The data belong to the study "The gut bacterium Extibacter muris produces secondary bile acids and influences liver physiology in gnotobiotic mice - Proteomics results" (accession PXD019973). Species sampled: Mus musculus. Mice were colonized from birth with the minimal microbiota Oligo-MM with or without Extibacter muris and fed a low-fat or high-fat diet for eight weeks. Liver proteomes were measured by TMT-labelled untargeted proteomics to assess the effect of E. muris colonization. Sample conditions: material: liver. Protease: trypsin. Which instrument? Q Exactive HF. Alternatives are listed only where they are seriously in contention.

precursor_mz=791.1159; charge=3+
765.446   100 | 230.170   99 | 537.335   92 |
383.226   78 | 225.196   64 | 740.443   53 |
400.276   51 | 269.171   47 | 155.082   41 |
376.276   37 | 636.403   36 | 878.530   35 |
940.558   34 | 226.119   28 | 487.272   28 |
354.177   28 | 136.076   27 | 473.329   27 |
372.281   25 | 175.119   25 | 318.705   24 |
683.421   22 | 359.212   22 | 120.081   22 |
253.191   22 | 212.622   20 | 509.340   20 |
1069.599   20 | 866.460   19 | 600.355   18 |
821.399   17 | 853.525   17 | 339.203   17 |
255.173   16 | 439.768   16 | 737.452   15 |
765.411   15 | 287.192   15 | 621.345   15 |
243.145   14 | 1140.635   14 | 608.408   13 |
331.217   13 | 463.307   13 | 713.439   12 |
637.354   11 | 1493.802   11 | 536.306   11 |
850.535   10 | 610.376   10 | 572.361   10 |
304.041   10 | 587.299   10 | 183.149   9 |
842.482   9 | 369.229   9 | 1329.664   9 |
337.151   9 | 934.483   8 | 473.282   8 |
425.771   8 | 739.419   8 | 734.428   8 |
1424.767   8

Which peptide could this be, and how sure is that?
  (+229.16)-GIHVEIPGAQAESLGPLQVAR [99%]

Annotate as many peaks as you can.
y1: 175.119
y4: 473.282
y6: 683.421
y7: 740.443
y8: 853.525
y9: 940.558
y10: 1069.599
y11: 1140.635
y15: 1493.802
b1: 287.192
b2: 400.276
b3: 537.335
b3^2: 269.171
b4: 636.403
b4^2: 318.705
b5: 765.446
b5^2: 383.226
b6: 878.530
b6^2: 439.768
a2: 372.281
a3: 509.340
a4: 608.408
a5: 737.452
a6: 850.535
internal PG: 155.082
internal PGA: 226.119
internal PLQ: 339.203
internal PGAQ: 354.177
intact tag: 230.170

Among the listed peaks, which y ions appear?
y1, y4, y6, y7, y8, y9, y10, y11 and y15.

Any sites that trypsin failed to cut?
Missed cleavages: none.

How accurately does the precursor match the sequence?
Calc. m/z 791.1147, error +1.5 ppm.